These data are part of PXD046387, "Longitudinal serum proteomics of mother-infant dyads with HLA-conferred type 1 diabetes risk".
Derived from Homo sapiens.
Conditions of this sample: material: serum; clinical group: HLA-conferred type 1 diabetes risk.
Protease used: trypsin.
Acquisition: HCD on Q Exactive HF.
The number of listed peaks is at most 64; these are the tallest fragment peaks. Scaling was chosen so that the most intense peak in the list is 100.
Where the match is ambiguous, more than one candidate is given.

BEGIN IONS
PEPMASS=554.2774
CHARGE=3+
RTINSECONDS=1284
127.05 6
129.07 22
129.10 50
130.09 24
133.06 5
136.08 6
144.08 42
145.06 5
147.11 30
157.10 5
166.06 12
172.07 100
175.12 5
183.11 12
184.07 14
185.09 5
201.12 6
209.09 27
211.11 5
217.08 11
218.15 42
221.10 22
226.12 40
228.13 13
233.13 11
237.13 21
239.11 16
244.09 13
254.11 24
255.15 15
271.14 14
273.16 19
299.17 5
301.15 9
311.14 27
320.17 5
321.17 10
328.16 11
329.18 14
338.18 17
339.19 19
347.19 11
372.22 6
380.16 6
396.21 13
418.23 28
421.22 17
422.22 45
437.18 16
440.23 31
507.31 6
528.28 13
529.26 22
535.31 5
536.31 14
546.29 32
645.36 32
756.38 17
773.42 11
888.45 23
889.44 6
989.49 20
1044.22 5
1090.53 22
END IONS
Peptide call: (carb)-QVGSGVTTDQVQAEAK
Est. probability: 85%
Close rivals: none
Modified residues: carbamylation on the N-terminus
Molecular formula: C67H113N21O28
Explained intensity: 59%
Annotated peaks: 127.05: int(GS-H2O); 129.10: y1-H2O; 130.09: y1-NH3; 144.08: a1; 145.06: int(GS); 147.11: y1; 157.10: int(VG); 172.07: b1; 201.12: y2-NH3; 217.08: int(TD); 218.15: y2; 228.13: int(QV); 244.09: int(DQ); 254.11: b2-NH3; 271.14: b2; 299.17: int(VQA); 301.15: int(VGSG); 311.14: b3-NH3; 328.16: b3; 329.18: y3-H2O; 347.19: y3; 418.23: y4; 528.28: y5-H2O; 529.26: y5-NH3; 546.29: y5; 645.36: y6; 756.38: y7-NH3; 773.42: y7; 888.45: y8; 989.49: y9; 1090.53: y10